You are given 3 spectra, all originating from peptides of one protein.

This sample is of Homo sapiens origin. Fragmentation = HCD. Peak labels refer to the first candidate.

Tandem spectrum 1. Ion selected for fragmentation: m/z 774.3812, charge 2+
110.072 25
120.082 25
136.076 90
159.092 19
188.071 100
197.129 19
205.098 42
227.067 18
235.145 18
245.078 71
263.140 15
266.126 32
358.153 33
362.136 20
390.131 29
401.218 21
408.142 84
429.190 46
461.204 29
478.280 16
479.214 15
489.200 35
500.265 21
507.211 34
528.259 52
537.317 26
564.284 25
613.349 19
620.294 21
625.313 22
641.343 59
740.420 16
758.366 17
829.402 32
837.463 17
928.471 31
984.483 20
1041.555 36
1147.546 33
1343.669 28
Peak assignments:
136.076	imm(Y)
408.142	b3
245.078	b2
429.190	int(AGHY)
205.098	y1
1041.555	y9
489.200	b4-H2O
507.211	b4
358.153	int(GHY)
1147.546	b10
266.126	int(AGH)
829.402	y7
928.471	y8
390.131	b3-H2O
1343.669	b12
110.072	imm(H)
564.284	y4
401.218	y3
620.294	b5
984.483	b9
159.092	imm(W)
197.129	int(PV)
235.145	int(YV-CO)
227.067	b2-H2O
758.366	y6
263.140	int(YV)
479.214	a4
What it could be: {"EDYVLVAGHYPVW": "99%"}

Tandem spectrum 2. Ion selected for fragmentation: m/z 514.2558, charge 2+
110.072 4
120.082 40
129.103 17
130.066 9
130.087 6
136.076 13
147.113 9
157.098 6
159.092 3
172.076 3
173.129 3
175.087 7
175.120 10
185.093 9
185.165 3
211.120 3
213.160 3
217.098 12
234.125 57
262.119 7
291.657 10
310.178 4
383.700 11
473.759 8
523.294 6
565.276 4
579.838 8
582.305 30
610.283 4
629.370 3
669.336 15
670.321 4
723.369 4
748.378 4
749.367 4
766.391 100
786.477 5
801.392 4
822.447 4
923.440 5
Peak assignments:
766.391	y6
234.125	a2
120.082	imm(F)
582.305	y4
669.336	y5
136.076	imm(Y)
383.700	y6 2+
291.657	y4 2+
175.120	y1
185.093	int(PS)
262.119	b2
157.098	int(PS-CO)
748.378	y6-H2O
749.367	y6-NH3
565.276	y4-NH3
What it could be: {"NFPSPFYR": "98%"}

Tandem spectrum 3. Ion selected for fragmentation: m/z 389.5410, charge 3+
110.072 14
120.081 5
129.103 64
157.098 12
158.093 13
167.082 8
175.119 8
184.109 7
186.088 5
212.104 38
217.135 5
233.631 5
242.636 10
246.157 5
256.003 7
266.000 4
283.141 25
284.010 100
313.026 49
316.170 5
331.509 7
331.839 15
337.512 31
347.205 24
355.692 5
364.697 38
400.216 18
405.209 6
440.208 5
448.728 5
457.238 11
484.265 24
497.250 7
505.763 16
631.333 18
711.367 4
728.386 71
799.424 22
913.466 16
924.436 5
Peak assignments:
728.386	y6
129.103	a2
212.104	int(PN)
364.697	y6 2+
337.512	y9 3+
283.141	int(PNA)
347.205	y3
484.265	y4
799.424	y7
400.216	y7 2+
631.333	y5
913.466	y8
505.763	y9 2+
110.072	imm(H)
158.093	y1-NH3
157.098	b2
457.238	y8 2+
242.636	y4 2+
175.119	y1
497.250	y9-NH3 2+
184.109	int(PN-CO)
120.081	imm(F)
246.157	y2
355.692	y6-H2O 2+
316.170	y5 2+
186.088	int(NA)
448.728	y8-NH3 2+
233.631	y4-H2O 2+
What it could be: {"GVPNAPFHTAR": "99%"}

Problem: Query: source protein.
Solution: Tartrate-resistant acid phosphatase type 5 (ACP5, P13686).

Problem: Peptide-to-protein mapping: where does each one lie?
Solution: GVPNAPFHTAR (36-46), NFPSPFYR (131-138), EDYVLVAGHYPVW (197-209).

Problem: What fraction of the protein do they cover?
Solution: 10% coverage, from 32 of 325 residues.